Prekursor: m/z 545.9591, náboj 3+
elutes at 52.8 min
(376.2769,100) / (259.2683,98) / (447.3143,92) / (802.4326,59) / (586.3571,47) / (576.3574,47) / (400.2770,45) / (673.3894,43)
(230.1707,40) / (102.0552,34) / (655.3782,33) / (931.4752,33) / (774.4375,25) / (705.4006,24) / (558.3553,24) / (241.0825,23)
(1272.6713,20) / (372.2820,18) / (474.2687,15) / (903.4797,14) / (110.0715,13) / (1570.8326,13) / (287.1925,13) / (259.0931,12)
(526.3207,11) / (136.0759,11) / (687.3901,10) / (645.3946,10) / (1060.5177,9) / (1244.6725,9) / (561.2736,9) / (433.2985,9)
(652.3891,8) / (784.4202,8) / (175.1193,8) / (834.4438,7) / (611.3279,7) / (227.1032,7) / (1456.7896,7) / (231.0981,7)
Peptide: [TMT6plex]-GLWSEEEEAK[TMT6plex]
ID confidence: high
Chemical formula: C67[13C]8H116N14[15N]2O24 | Explained intensity: 74% | Backbone bonds with an ion: 9 of 9 | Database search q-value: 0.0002 | Precursor neutral mass: 1634.855 Da
Annotated peaks: y1+ 376.2769; y2+ 447.3143; y3+ 576.3574; y4+ 705.4006; y5+ 834.4438; b1+ 287.1925; b2+ 400.2770; b3+ 586.3571; b4+ 673.3894; b5+ 802.4326; b6+ 931.4752; b7+ 1060.5177; y4-H2O+ 687.3901; b4-H2O+ 655.3782; b5-H2O+ 784.4202; a2+ 372.2820; a4+ 645.3946; a5+ 774.4375; a6+ 903.4797; internal EE-CO 231.0981; internal EE-H2O 241.0825; internal EE 259.0931; imm. E 102.0552; intact tag 230.1707

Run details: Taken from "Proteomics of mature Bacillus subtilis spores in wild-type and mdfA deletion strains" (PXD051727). The biological source of the sample is Bacillus subtilis PY79. Sample details: strain: PY79; material: mature spores; extract: high pH reversed-phase peptide fraction; fraction: 2. Protease used: trypsin. What were the spectra measured on? Orbitrap Fusion.